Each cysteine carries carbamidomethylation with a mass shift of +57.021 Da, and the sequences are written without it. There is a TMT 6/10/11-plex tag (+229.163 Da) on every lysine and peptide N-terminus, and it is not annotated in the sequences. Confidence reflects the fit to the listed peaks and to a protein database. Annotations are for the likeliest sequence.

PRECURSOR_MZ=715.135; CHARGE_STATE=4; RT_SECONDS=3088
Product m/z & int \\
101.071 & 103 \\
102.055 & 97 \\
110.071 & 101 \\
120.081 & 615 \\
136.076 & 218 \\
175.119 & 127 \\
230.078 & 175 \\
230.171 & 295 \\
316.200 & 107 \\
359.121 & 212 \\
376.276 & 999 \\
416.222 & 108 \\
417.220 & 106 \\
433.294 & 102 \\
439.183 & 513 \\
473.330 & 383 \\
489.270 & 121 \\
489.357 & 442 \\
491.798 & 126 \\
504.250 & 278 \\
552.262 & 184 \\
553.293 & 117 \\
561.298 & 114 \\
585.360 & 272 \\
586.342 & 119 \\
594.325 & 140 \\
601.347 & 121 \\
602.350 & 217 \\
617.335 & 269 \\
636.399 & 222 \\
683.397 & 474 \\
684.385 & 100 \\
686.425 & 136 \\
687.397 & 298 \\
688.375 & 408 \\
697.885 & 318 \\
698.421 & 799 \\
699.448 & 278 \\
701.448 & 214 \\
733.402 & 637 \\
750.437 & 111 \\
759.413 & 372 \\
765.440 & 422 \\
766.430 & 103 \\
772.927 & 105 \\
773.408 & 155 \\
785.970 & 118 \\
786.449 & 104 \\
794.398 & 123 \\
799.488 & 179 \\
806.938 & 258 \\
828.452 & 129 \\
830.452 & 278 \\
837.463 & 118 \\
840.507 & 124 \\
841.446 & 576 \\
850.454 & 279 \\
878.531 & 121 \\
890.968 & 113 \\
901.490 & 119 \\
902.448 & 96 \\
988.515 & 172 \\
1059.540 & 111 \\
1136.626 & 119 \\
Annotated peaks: y1 (175.119), y3 (417.220), y4 (504.250), y5 (617.335), y6 (688.375), y7 (759.413), y8 (830.452), y9 (901.490), y10 (988.515), b8²⁺ (697.885), b9²⁺ (733.402), b10²⁺ (806.938), b11²⁺ (850.454), b11-H2O²⁺ (841.446), imm Q (101.071), imm E (102.055), imm F (120.081), tag ion (230.171)
ID: KN[+0.9840]FESLSEAFSVASAAAALSQNR
Match probability: 0.90
Other contenders: none in contention
Chemical formula: C119[13C]8H203N31[15N]2O41; Calculated monoisotopic mass: 2856.5023 Da; Share of listed intensity explained: 35%; Bonds covered: 13 of 22; Observed mass: 2856.511 Da; Order not fixed by the main ion series: K1-E8, V12-A13, Q21-N22

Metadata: This sample is of Rattus norvegicus origin. Conditions of this sample: material: adenohypophysis; multiplexed conditions: negative control and GnRH (gonadorelin) treated. Protein cleavage by trypsin. Spectra from Q Exactive HF, fragmentation method HCD.